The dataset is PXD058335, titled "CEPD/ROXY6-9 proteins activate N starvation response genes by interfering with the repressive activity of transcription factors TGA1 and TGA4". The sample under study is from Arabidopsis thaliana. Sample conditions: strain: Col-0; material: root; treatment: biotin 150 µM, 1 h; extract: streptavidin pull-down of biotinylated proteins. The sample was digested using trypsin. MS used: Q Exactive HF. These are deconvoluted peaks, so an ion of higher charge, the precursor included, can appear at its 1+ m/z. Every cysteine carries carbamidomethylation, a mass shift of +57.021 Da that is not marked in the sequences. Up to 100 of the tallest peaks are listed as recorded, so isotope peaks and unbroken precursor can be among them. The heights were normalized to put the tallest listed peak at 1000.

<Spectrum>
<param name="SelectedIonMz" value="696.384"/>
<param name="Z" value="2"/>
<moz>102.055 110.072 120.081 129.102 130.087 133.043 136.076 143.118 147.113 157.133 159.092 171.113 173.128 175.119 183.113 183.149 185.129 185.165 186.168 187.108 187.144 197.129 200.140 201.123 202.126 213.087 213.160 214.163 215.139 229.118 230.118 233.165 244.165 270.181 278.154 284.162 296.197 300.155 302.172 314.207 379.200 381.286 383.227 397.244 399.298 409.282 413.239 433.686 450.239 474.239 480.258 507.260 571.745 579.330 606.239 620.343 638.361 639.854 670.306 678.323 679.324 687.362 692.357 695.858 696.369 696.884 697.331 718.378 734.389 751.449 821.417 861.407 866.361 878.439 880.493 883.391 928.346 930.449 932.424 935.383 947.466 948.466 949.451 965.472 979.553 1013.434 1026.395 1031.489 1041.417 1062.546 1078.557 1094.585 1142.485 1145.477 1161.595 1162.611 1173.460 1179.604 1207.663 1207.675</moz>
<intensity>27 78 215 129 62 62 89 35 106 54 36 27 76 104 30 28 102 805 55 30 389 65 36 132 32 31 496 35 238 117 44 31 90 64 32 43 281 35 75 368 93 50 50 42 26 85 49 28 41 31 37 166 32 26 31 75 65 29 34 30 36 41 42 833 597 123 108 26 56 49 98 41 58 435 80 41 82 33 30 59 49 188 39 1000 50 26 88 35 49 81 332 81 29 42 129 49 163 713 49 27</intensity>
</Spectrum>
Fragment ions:
m/z 147.113: y1
m/z 278.154: y2
m/z 379.200: y3
m/z 450.239: y4
m/z 507.260: y5
m/z 620.343: y6
m/z 734.389: y7
m/z 821.417: y8
m/z 878.439: y9
m/z 965.472: y10
m/z 1078.557: y11
m/z 1179.604: y12
m/z 213.160: b2
m/z 314.207: b3
m/z 129.102: y1-H2O
m/z 130.087: y1-NH3
m/z 861.407: y9-NH3
m/z 947.466: y10-H2O
m/z 474.239: y10-H2O^2
m/z 1161.595: y12-H2O
m/z 296.197: b3-H2O
m/z 409.282: b4-H2O
m/z 185.165: a2
m/z 143.118: internal LG-CO
m/z 171.113: internal LG
m/z 173.128: internal LS-CO
m/z 183.113: internal LS-H2O
m/z 187.144: internal IT-CO
m/z 197.129: internal IT-H2O
m/z 201.123: internal LS
m/z 215.139: internal IT
m/z 284.162: internal TLS-H2O
m/z 302.172: internal TLS
m/z 186.168: a2 M+1
m/z 202.126: internal LS M+1
m/z 214.163: b2 M+1
Suggested sequence: VITLSGSNLGATMK
Confidence in the match: secure
Theoretical neutral mass: 1390.7490 Da | Explained intensity: 58% | Bond coverage: 12 of 13 | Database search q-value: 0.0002 | Protein match: Uncharacterized protein At1g63310 (At1g63310, Q9C8T5) | Organism: Arabidopsis thaliana | Measured neutral mass: 1390.753 Da | Residues whose order the peaks leave open: V1-I2